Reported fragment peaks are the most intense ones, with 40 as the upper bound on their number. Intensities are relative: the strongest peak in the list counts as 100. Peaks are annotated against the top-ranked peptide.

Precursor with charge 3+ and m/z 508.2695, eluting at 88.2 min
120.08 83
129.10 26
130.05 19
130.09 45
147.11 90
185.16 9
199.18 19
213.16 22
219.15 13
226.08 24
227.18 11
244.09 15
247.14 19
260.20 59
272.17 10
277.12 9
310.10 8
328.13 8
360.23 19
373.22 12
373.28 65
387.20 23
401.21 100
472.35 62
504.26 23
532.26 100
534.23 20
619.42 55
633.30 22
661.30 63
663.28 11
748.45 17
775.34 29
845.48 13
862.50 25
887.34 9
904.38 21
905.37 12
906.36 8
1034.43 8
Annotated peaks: 120.08 [Imm-F], 129.10 [y1-H2O], 130.09 [y1-NH3], 147.11 [y1], 185.16 [internal VL-CO], 199.18 [internal LI-CO], 213.16 [internal VL], 219.15 [internal FV-CO], 226.08 [internal EN-H2O], 227.18 [internal LI], 244.09 [internal EN], 247.14 [internal FV], 260.20 [y2], 272.17 [b2], 277.12 [internal EF], 360.23 [internal FVL], 373.22 [a3], 373.28 [y3], 401.21 [b3], 472.35 [y4], 532.26 [b4], 619.42 [y5], 633.30 [a5], 661.30 [b5], 748.45 [y6], 775.34 [b6], 845.48 [y7-NH3], 862.50 [y7], 904.38 [b7], 1034.43 [b8-NH3]
Top candidate: R(+14.02)TEMENEFVLIK
Confidence in the match: likely
Competing matches: RTE(+14.02)MENEFVLIK - long shot
The fragments leave the site open.
Protein: Keratin, type II cytoskeletal 8 (KRT8, P05787)
Taxon: Homo sapiens
Neutral mass: 1521.787 Da

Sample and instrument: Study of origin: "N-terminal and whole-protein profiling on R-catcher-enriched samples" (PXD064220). Sample source (organism): Homo sapiens. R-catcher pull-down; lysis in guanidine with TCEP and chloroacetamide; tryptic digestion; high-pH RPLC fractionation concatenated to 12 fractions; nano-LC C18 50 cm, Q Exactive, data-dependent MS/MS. Sample details: material: cell line lysate, R-catcher-enriched proteins; treatment: R-catcher pull-down (N-terminal arginylation binder); extract: whole-protein tryptic digest, high-pH RPLC fractionated; fraction: high-pH fraction 01. The protein sample was treated with trypsin for digestion. Which instrument and fragmentation? Q Exactive and HCD.